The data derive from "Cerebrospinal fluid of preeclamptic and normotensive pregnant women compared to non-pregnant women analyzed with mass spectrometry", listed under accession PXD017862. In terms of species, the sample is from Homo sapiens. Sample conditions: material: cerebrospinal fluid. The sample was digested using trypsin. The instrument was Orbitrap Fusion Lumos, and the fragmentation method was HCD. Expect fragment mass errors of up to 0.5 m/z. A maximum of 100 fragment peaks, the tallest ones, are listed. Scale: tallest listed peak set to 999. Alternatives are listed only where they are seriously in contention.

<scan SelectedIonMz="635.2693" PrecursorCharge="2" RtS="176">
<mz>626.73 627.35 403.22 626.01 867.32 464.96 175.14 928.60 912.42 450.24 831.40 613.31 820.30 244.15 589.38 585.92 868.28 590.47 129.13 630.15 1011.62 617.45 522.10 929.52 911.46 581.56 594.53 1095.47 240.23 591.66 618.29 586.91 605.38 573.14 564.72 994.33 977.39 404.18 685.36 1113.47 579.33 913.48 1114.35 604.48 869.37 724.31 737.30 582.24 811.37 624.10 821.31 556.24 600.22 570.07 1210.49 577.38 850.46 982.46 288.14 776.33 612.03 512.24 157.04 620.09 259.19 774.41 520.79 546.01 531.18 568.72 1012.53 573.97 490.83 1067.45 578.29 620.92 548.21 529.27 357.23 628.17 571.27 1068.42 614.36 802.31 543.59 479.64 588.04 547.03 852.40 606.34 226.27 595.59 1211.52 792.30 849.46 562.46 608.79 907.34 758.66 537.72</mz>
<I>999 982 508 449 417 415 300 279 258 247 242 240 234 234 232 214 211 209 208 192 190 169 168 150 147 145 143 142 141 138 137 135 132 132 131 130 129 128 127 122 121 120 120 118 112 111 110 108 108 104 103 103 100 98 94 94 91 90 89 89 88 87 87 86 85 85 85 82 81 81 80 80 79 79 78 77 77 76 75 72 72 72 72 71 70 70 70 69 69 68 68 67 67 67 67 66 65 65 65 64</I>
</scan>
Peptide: RMDQC(cam)ESSTR [0.99]
Modified residues: carbamidomethylation on C5
Elemental formula: C46H80N18O20S2
Calculated mass: 1268.5238 Da
Precursor error: +0.2 ppm
Intensity explained: 31%
Bond coverage: 9 of 9
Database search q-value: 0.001
Annotated peaks:
- 129.13: a1
- 175.14: y1
- 259.19: y2-NH3
- 288.14: b2
- 403.22: b3
- 404.18: b3 iso1
- 450.24: y4
- 531.18: b4
- 579.33: y5
- 626.73: precursor-H2O²⁺
- 792.30: a6
- 802.31: b6-H2O
- 820.30: b6
- 821.31: b6 iso1
- 849.46: y7-H2O
- 867.32: y7
- 868.28: y7 iso1
- 907.34: b7
- 977.39: b8-NH3
- 982.46: y8
- 994.33: b8
- 1067.45: a9
- 1095.47: b9
- 1113.47: y9